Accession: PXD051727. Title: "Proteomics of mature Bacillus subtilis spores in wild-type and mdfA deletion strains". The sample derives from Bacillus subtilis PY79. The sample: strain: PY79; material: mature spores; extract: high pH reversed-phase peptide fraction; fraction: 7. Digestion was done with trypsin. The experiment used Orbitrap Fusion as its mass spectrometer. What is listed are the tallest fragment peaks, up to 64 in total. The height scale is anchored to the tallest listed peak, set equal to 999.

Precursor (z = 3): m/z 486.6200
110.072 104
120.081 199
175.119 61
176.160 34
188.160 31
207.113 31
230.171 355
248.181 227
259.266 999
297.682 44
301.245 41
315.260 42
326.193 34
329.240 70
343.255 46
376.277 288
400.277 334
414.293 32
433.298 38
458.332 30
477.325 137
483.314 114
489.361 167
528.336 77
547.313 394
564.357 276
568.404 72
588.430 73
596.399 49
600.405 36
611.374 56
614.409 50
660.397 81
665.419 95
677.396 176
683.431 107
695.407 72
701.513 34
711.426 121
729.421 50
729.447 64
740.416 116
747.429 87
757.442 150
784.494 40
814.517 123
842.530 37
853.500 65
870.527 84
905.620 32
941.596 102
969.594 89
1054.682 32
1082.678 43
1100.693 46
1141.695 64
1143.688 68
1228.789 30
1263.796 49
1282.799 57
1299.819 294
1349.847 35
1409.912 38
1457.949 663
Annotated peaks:
376.277: y1 +K[+229.1629]
477.325: y2 +T
564.357: y3 +S
711.426: y4 +F
329.240: b1 +[+229.1629]-V
400.277: b2 +A
547.313: b3 +M[+15.9949]
660.397: b4 +L
747.429: b5 +S
483.314: b3-CH4SO
596.399: b4-CH4SO
683.431: b5-CH4SO
729.421: b5-H2O
301.245: a1
120.081: imm(F)
230.171: whole tag
Proposed peptide: [+229.1629]-VAM[+15.9949]LSFSTK[+229.1629]
Confidence: 0.99
Modifications: a TMT 6/10/11-plex tag on the N-terminus, oxidation on M3 and a TMT 6/10/11-plex tag on K9
Monoisotopic mass: 1456.8365 Da
Cleavages seen: 8 of 8
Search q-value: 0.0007
Protein match: Phosphate acetyltransferase (pta, P39646)
Neutral mass: 1456.838 Da
Further peaks fit a co-eluting peptide: [+229.1629]-LREELVLK[+229.1629] (3+, m/z 486.65): y2 489.361, y3 588.430, y4 701.513, b4 757.442, b5 870.527, b6 969.594, b7 1082.678